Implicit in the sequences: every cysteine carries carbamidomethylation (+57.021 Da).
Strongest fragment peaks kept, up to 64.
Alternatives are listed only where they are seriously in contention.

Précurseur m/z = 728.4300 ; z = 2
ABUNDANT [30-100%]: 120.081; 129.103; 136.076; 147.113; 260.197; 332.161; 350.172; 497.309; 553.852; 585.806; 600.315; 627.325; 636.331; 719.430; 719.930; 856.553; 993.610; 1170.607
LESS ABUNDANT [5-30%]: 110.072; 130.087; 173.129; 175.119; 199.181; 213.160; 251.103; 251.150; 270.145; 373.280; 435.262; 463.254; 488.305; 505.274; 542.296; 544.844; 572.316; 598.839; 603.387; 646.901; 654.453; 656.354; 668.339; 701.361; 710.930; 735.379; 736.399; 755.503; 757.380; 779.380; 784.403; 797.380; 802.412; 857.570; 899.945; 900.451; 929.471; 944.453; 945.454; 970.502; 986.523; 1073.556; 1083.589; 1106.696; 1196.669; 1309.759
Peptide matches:
- YSVLHTTPAILLK (prob. 0.99)
Modified residues: none
Precursor mass error: -2.9 ppm
Explained intensity: 68%
Cleavages seen: 11 of 12
Protein's organism: Homo sapiens
Precursor neutral mass: 1454.845 Da
Assignments: immonium H = 110.072, y(1)-H2O = 129.103, y(1)-NH3 = 130.087, immonium Y = 136.076, y(1) = 147.113, int VL = 213.160, b(2) = 251.103, int LH = 251.150, y(2) = 260.197, int TPA = 270.145, b(3)-H2O = 332.161, b(3) = 350.172, y(3) = 373.280, a(4) = 435.262, b(4) = 463.254, y(9)-H2O^2 = 488.305, y(9)^2 = 497.309, b(10)^2 = 542.296, y(10)-H2O^2 = 544.844, y(10)^2 = 553.852, a(5) = 572.316, b(11)^2 = 598.839, b(5) = 600.315, y(11)^2 = 603.387, y(12)^2 = 646.901, y(6) = 654.453, b(6) = 701.361, p-H2O^2 = 719.430, p-H2O^2 13C = 719.930, y(7) = 755.503, b(7)-H2O = 784.403, b(7) = 802.412, y(8) = 856.553, b(9) = 970.502, y(9) = 993.610, b(10) = 1083.589, y(10) = 1106.696, b(11) = 1196.669, b(12) = 1309.759

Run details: Organism: Homo sapiens. Fragmentation type: HCD.